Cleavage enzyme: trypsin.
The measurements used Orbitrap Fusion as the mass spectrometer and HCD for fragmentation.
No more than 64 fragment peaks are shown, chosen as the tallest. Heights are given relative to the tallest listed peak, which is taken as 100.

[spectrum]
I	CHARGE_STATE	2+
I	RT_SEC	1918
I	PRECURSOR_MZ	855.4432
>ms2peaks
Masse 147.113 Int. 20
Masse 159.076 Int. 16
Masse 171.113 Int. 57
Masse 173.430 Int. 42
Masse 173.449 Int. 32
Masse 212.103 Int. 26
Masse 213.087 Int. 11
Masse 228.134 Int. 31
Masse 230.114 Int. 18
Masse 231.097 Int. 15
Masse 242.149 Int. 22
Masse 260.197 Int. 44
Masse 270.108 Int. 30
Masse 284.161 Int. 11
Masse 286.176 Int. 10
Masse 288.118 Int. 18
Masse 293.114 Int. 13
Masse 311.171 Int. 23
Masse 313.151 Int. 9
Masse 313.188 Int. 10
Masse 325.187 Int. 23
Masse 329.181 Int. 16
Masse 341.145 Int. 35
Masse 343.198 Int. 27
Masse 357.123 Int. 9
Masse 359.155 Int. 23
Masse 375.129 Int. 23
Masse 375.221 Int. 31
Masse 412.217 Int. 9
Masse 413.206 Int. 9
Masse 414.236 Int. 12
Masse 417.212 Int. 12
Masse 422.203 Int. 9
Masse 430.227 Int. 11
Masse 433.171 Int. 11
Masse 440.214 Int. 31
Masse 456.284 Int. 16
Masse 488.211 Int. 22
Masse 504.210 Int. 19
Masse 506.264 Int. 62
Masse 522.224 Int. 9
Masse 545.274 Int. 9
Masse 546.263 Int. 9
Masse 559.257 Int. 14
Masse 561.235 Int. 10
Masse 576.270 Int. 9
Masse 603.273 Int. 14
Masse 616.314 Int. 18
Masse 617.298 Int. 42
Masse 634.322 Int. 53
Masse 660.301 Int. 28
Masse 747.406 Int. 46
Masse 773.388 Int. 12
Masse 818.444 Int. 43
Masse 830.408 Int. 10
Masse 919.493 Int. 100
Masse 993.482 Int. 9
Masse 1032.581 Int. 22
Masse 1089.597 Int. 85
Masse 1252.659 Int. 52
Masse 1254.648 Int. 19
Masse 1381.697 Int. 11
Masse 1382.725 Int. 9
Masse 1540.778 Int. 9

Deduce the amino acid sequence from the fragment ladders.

The precursor appears at m/z 855.4432 with charge 2+; its neutral mass is 1708.872 Da.

y ions in order from the C-terminus, measured from water plus a proton (19.018):
y1 147.113: +128.095 = K
y2 260.197: +113.084 = L/I
y3 375.221: +115.024 = D
y4 506.264: +131.043 = M
y5 634.322: +128.058 = Q
y6 747.406: +113.084 = L/I
y7 818.444: +71.038 = A
y8 919.493: +101.049 = T
y9 1032.581: +113.088 = L/I
y10 1089.597: +57.016 = G
y11 1252.659: +163.062 = Y
y12 1381.697: +129.038 = E
From the last y ion to the intact peptide (MH+): 328.18 = a gap, not read here

Start at 1.007 (a proton) and follow the b series from the N-terminus:
b2 171.113: +170.106 = tentatively A + V, or G + L/I, order unknown
b3 228.134: +57.021 = G
b4 329.181: +101.047 = T

From these steps alone: <gap 170.106>GTEYGLTALQMDLK. Any L could be I.

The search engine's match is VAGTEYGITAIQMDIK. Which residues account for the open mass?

170.106 = VA (calculated 170.106)
Whole peptide: calculated 1708.871 Da, measured 1708.872.

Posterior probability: 99%
Assigned peaks: {"y1": 147.113, "y2": 260.197, "y3": 375.221, "y4": 506.264, "y5": 634.322, "y6": 747.406, "y7": 818.444, "y8": 919.493, "y9": 1032.581, "y10": 1089.597, "y11": 1252.659, "y12": 1381.697, "b2": 171.113, "b3": 228.134, "b4": 329.181, "y5-18": 616.314, "y5-17": 617.298, "b4-18": 311.171, "b5-18": 440.214, "b6-18": 603.273, "b7-18": 660.301, "b8-18": 773.388, "internal GT": 159.076, "internal AGT-18": 212.103, "internal TE-18": 213.087, "internal AGT": 230.114, "internal TE": 231.097, "internal IQ": 242.149, "internal GTE-18": 270.108, "internal ITA": 286.176, "internal GTE": 288.118, "internal EY": 293.114, "internal AIQ": 313.188, "internal GITA": 343.198, "internal AGTE": 359.155, "internal TAIQ": 414.236}